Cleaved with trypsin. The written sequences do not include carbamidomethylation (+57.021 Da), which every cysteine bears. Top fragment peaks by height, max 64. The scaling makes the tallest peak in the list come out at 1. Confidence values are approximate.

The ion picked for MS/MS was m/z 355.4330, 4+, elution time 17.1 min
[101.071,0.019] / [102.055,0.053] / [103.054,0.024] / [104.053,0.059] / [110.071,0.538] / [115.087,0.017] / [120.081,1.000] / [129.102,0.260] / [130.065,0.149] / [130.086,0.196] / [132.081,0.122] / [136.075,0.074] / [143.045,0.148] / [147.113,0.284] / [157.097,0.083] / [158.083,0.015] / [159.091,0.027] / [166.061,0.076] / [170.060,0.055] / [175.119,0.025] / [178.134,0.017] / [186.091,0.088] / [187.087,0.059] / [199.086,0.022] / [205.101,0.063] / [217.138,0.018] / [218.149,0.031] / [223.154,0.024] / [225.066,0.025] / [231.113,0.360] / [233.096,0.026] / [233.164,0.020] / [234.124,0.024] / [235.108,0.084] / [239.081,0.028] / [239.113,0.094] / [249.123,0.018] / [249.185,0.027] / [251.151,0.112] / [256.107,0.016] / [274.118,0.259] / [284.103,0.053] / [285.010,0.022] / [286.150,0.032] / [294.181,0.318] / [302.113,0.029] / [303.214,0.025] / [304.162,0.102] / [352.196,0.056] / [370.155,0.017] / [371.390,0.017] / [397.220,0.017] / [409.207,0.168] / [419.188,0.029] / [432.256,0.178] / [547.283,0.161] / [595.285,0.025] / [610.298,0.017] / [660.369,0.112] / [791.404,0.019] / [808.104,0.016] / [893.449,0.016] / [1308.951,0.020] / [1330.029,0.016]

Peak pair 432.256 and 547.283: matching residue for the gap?
The observed gap, 115.027, agrees with the residue mass of aspartate (D), 115.027.

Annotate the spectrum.
147.113 (y1); 303.214 (y2); 432.256 (y3); 547.283 (y4); 660.369 (y5); 791.404 (y6); 129.102 (y1-H2O); 130.086 (y1-NH3); 610.298 (b5-H2O); 102.055 (a1); 249.123 (a2); 205.101 (internal TM-CO); 223.154 (internal LH-CO); 233.096 (internal TM); 239.113 (internal HT); 251.151 (internal LH); 286.150 (internal ER); 352.196 (internal LHT); 370.155 (internal HTM); 104.053 (immonium M); 110.071 (immonium H); 120.081 (immonium F)

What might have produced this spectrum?
  EFLHTMLDERK (99%)

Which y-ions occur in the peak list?
y1, y2, y3, y4, y5 and y6.

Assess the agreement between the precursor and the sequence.
m/z calculated: 355.4329. Resulting error: +0.4 ppm.

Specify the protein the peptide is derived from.
Serine/threonine-protein kinase CtkA (ctkA, Q9ZKJ5, Helicobacter pylori), residues 269 to 279.